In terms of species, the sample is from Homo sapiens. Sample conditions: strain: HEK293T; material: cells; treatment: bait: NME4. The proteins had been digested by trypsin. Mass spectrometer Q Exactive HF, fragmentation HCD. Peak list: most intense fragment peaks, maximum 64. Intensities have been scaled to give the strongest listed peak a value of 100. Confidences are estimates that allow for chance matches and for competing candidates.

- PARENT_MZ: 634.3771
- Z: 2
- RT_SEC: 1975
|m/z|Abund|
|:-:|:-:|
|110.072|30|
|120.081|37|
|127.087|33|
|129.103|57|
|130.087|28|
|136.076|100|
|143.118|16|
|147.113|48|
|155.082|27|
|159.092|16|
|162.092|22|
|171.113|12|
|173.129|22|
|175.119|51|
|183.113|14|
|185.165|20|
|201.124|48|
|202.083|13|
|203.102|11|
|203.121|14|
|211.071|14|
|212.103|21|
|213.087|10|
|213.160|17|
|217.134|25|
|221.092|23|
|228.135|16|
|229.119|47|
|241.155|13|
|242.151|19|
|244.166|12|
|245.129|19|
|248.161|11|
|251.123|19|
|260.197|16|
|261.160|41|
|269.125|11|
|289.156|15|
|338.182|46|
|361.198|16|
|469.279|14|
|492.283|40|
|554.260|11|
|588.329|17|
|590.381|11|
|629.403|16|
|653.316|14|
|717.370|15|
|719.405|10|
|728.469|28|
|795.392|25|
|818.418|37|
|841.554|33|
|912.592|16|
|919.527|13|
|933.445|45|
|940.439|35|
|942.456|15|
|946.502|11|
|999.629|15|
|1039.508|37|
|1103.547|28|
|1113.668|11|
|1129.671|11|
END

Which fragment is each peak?
- 147.113: y1
- 260.197: y2
- 629.403: y5
- 728.469: y6
- 841.554: y7
- 912.592: y8
- 999.629: y9
- 1113.668: y10
- 155.082: b2
- 269.125: b3
- 129.103: y1-H2O
- 130.087: y1-NH3
- 127.087: a2

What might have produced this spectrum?
GPNSALVQQLIK (very likely)

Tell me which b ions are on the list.
b2 and b3.

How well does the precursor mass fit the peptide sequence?
That is an error of +7.9 ppm, since the calculated m/z is 634.3721.

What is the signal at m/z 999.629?
The identity of the m/z 999.629 peak is y9: the last 9 residues (SALVQQLIK), charge 1+.